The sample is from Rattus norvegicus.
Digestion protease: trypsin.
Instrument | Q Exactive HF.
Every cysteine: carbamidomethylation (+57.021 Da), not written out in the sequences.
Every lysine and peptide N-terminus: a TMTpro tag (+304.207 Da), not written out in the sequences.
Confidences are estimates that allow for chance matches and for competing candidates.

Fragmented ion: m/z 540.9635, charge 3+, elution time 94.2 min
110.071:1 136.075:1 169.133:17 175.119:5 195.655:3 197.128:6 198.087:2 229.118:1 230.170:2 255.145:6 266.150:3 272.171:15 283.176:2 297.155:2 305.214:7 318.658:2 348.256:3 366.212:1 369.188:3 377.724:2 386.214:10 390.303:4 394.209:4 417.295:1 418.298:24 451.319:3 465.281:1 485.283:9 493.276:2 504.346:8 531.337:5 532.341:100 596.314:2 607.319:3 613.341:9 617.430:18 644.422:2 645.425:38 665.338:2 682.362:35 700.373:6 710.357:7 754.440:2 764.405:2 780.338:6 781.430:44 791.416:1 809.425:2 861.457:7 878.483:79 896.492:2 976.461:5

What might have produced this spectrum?
LNIPVS[+79.9663]QVNPR - near certain

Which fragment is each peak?
169.133,internal-PV-CO
175.119,y1
197.128,internal-PV
255.145,y2-NH3
272.171,y2
305.214,cleaved tag
369.188,y3-NH3
386.214,y3
390.303,a1
418.298,b1
485.283,y4
504.346,a2
532.341,b2
596.314,y5-NH3
613.341,y5
617.430,a3
645.425,b3
682.362,y6-H3PO4
780.338,y6
781.430,y7-H3PO4
878.483,y8-H3PO4
976.461,y8

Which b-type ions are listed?
b1, b2 and b3.